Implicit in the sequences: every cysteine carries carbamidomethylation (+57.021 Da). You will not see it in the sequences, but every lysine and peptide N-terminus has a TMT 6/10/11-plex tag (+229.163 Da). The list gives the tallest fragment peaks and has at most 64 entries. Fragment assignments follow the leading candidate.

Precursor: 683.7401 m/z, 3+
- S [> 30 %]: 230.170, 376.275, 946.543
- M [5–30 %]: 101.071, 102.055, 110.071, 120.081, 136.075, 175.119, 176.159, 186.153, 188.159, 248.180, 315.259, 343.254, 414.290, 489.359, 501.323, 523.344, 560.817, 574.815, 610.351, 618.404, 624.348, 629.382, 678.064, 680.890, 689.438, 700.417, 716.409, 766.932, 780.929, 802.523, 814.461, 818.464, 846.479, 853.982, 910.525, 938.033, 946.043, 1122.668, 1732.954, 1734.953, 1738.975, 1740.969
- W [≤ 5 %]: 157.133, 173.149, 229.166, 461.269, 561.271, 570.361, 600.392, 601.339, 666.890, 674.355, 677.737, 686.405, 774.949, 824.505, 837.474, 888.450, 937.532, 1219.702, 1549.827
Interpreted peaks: none made
Possible identities: unknown

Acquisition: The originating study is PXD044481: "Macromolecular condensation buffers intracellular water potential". Species: Mus musculus. Conditions of this sample: material: primary lung fibroblasts; tmt channels: control, hypoosmotic, hyperosmotic, low temperature, high temperature (duplicates) mixed in one run. Digest: trypsin. Tandem mass spectra were obtained on Q Exactive by means of HCD fragmentation.